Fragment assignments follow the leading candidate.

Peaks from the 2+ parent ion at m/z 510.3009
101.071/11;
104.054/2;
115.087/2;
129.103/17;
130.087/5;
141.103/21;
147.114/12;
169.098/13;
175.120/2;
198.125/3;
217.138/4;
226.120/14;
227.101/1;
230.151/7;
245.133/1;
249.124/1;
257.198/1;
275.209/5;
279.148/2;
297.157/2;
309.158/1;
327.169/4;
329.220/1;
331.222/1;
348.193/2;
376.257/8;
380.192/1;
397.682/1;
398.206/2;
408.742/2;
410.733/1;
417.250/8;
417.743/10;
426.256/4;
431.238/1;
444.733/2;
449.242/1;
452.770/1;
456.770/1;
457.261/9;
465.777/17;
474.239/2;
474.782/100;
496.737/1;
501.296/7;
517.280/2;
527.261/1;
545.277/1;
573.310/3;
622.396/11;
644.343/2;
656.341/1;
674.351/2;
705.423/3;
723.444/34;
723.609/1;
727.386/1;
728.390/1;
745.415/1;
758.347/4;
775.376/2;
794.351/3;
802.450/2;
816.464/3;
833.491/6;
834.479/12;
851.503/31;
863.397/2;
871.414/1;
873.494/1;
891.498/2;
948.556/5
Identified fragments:
474.782 y8++
723.444 y6
851.503 y7
141.103 a2
465.777 y8-H2O++
129.103 y1-H2O
226.120 internal PQ
169.098 b2
147.114 y1
834.479 y7-NH3
622.396 y5
101.071 imm Q
417.743 y7-NH3++
376.257 y3
417.250 y7-H2O++
230.151 internal TK
501.296 p-H2O++
833.491 y7-H2O
130.087 y1-NH3
275.209 y2
948.556 y8
327.169 internal PQT
426.256 y7++
573.310 internal PQTFV
198.125 internal PQ-CO
297.157 b3
644.343 b6
398.206 b4
279.148 b3-H2O
348.193 internal TFV
474.239 internal PQTF
674.351 internal PQTFVT
517.280 a5
380.192 b4-H2O
873.494 b8
257.198 y2-H2O
545.277 b5
449.242 internal TFVT
527.261 b5-H2O
309.158 internal PQT-H2O
249.124 internal TF
329.220 internal VTK
727.386 b7-H2O
Possible peptides: {"APQTFVTKK": 0.99}
PTMs: none
Elemental formula: C47H78N12O13
Bond coverage: 8 of 8
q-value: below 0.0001
From protein: Pyruvate:ferredoxin oxidoreductase (DEACI_1060, A0A8S0XVN2)
Position in protein: 719-727
Taxon: Acididesulfobacillus acetoxydans
Neutral mass: 1018.587 Da
Order taken from the database: none

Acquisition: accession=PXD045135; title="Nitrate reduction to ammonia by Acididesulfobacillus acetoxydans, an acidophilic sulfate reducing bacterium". The sample was obtained from Acididesulfobacillus acetoxydans. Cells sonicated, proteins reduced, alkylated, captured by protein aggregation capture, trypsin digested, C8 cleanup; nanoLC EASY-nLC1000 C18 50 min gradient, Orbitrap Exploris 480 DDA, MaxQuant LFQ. Conditions of this sample: strain: DSM 29876; material: cells; medium: anoxic basal medium with glycerol and yeast extract; time: mid-exponential phase; treatment: nitrate as electron acceptor (20 mM nitrate). The peptides result from digestion with trypsin. Fragment spectra were generated by HCD and measured on Orbitrap Exploris 480.